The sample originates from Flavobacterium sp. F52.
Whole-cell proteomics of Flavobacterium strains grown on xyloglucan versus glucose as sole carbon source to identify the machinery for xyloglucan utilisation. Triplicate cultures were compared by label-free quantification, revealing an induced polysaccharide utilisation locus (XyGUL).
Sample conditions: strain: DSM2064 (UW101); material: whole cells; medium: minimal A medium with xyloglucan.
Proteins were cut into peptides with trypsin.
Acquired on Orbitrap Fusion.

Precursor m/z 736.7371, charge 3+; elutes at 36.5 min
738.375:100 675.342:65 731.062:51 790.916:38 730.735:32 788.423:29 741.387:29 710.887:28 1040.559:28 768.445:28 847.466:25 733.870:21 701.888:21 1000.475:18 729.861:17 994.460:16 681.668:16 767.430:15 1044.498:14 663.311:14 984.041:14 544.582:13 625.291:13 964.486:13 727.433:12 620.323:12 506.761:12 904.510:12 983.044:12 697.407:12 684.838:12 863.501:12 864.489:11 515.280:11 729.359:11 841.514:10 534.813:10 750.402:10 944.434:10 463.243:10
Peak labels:
675.342  y6+
788.423  y7+ +I
463.243  y8++ +H
506.761  y9++ +S
620.323  y11++ +VQ
684.838  y12++ +E
741.387  y13++ +L
790.916  y14++ +V
847.466  y15++ +L
983.044  y18++ +GTI
1040.559  y19++ +D
515.280  b5+
727.433  b7+ +LV
534.813  b10++ +LEV
710.887  b13++ +QSH
767.430  b14++ +I
701.888  b13-H2O++
730.735  precursor-H2O+++
731.062  precursor-NH3+++
Match: KDGTILVLEVQSHIGENTVR - low; alternatively KDGTLLVLEVQSHIGENTVR - low